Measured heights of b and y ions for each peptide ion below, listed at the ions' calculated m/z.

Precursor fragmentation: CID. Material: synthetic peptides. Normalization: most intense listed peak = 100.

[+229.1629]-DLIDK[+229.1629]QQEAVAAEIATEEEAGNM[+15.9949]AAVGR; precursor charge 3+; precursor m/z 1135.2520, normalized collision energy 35
331.21, 2 (y(3)+)
345.20, 3 (b(1)+)
402.25, 3 (y(4)+)
458.28, 2 (b(2)+)
473.28, 3 (y(5)+)
522.33, 1 (b(5)++)
571.37, 3 (b(3)+)
586.36, 2 (b(6)++)
620.32, 2 (y(6)+)
650.39, 3 (b(7)++)
686.39, 20 (b(4)+)
714.91, 13 (b(8)++)
734.36, 4 (y(7)+)
750.43, 21 (b(9)++)
791.38, 18 (y(8)+)
799.96, 29 (b(10)++)
835.48, 43 (b(11)++)
862.42, 15 (y(9)+)
871.00, 22 (b(12)++)
935.52, 100 (b(13)++)
988.47, 1 (y(20)++)
991.46, 39 (y(10)+)
1027.58, 55 (b(15)++)
1043.65, 2 (b(5)+)
1052.99, 1 (y(21)++)
1078.10, 7 (b(16)++)
1120.51, 8 (y(11)+)
1142.63, 3 (b(17)++)
1171.71, 2 (b(6)+)
1207.15, 25 (b(18)++)
1249.55, 11 (y(12)+)
1271.67, 36 (b(19)++)
1299.77, 3 (b(7)+)
1307.19, 44 (b(20)++)
1335.70, 15 (b(21)++)
1350.60, 19 (y(13)+)
1359.68, 13 (y(24)++)
1392.72, 8 (b(22)++)
1421.63, 19 (y(14)+)
1428.81, 3 (b(8)+)
1466.24, 7 (b(23)++)
1499.85, 3 (b(9)+)
1501.76, 11 (b(24)++)
1530.28, 3 (y(27)++)
1534.72, 6 (y(15)+)
1537.27, 9 (b(25)++)
1586.81, 41 (b(26)++)
1598.92, 5 (b(10)+)
1615.32, 2 (b(27)++)
1663.76, 3 (y(16)+)
1669.95, 2 (b(11)+)
1734.80, 3 (y(17)+)
1740.99, 2 (b(12)+)
1805.83, 3 (y(18)+)
1870.03, 2 (b(13)+)
1983.12, 1 (b(14)+)

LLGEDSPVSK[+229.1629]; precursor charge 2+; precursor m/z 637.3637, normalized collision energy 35
227.18, 6 (b(2)+)
284.20, 3 (b(3)+)
373.73, 12 (y(5)++)
376.28, 30 (y(1)+)
413.24, 8 (b(4)+)
431.25, 1 (y(6)++)
463.31, 32 (y(2)+)
495.77, 3 (y(7)++)
524.28, 98 (y(8)++)
528.27, 19 (b(5)+)
562.38, 9 (y(3)+)
580.82, 12 (y(9)++)
615.30, 100 (b(6)+)
659.43, 96 (y(4)+)
712.35, 2 (b(7)+)
746.46, 32 (y(5)+)
811.42, 12 (b(8)+)
861.49, 27 (y(6)+)
898.45, 9 (b(9)+)
990.53, 2 (y(7)+)
1047.55, 39 (y(8)+)

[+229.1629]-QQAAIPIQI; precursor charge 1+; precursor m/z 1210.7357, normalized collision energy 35
358.23, 2 (b(1)+)
470.30, 1 (y(4)+)
486.29, 9 (b(2)+)
557.32, 16 (b(3)+)
628.36, 44 (b(4)+)
741.45, 100 (b(5)+)
838.50, 2 (b(6)+)
951.58, 11 (b(7)+)
1079.64, 12 (b(8)+)

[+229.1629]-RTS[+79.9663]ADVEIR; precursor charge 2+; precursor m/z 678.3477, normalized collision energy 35
288.20, 70 (y(2)+)
386.27, 10 (b(1)+)
417.25, 6 (y(3)+)
470.23, 3 (b(6)++)
487.32, 3 (b(2)+)
516.31, 100 (y(4)+)
534.75, 5 (b(7)++)
591.29, 8 (b(8)++)
631.34, 24 (y(5)+)
654.32, 8 (b(3)+)
702.38, 18 (y(6)+)
725.35, 4 (b(4)+)
840.38, 65 (b(5)+)
869.38, 5 (y(7)+)
939.45, 6 (b(6)+)
970.42, 42 (y(8)+)
1068.49, 41 (b(7)+)
1181.58, 9 (b(8)+)

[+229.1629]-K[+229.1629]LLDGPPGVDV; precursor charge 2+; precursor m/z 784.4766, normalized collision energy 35
486.26, 7 (y(5)+)
493.33, 4 (b(5)++)
541.85, 11 (b(6)++)
583.31, 11 (y(6)+)
587.43, 4 (b(1)+)
590.38, 4 (b(7)++)
618.89, 29 (b(8)++)
640.33, 40 (y(7)+)
668.42, 49 (b(9)++)
700.51, 3 (b(2)+)
725.94, 100 (b(10)++)
755.36, 1 (y(8)+)
813.60, 5 (b(3)+)
928.62, 86 (b(4)+)
985.64, 12 (b(5)+)
1082.70, 2 (b(6)+)

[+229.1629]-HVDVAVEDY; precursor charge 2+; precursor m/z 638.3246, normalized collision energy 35
182.08, 2 (y(1)+)
297.11, 10 (y(2)+)
340.70, 5 (b(4)++)
367.23, 3 (b(1)+)
376.22, 26 (b(5)++)
426.15, 35 (y(3)+)
466.30, 4 (b(2)+)
490.27, 40 (b(7)++)
525.22, 7 (y(4)+)
547.79, 100 (b(8)++)
581.32, 10 (b(3)+)
596.26, 6 (y(5)+)
680.39, 20 (b(4)+)
695.32, 2 (y(6)+)
751.43, 37 (b(5)+)
810.35, 2 (y(7)+)
850.50, 58 (b(6)+)
979.54, 17 (b(7)+)
1094.57, 3 (b(8)+)

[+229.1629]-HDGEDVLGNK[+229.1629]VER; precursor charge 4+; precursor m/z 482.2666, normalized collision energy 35
175.12, 6 (y(1)+)
241.63, 4 (b(2)++)
270.14, 8 (b(3)++)
304.16, 2 (y(2)+)
334.66, 18 (b(4)++)
348.88, 7 (y(7)+++)
367.23, 8 (b(1)+)
380.75, 3 (y(4)++)
381.91, 4 (y(8)+++)
392.18, 62 (b(5)++)
403.23, 3 (y(3)+)
420.25, 3 (y(9)+++)
437.77, 11 (y(5)++)
441.71, 39 (b(6)++)
463.26, 8 (y(10)+++)
466.28, 100 (y(6)++)
498.25, 7 (b(7)++)
508.61, 4 (b(10)+++)
520.61, 2 (y(12)+++)
522.82, 75 (y(7)++)
526.76, 3 (b(8)++)
539.28, 4 (b(3)+)
541.63, 3 (b(11)+++)
572.36, 29 (y(8)++)
583.79, 2 (b(9)++)
584.65, 5 (b(12)+++)
629.87, 24 (y(9)++)
668.32, 5 (b(4)+)
694.39, 7 (y(10)++)
722.90, 4 (y(11)++)
783.35, 10 (b(5)+)
882.42, 6 (b(6)+)

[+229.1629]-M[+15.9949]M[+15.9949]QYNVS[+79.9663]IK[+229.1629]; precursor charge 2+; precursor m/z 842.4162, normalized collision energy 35
376.28, 77 (y(1)+)
377.21, 18 (b(1)+)
489.36, 100 (y(2)+)
524.24, 5 (b(2)+)
652.30, 15 (b(3)+)
656.36, 32 (y(3)+)
755.43, 11 (y(4)+)
815.36, 21 (b(4)+)
869.47, 5 (y(5)+)
929.41, 15 (b(5)+)
1028.47, 34 (b(6)+)
1032.53, 8 (y(6)+)
1307.63, 5 (y(8)+)
1308.56, 4 (b(8)+)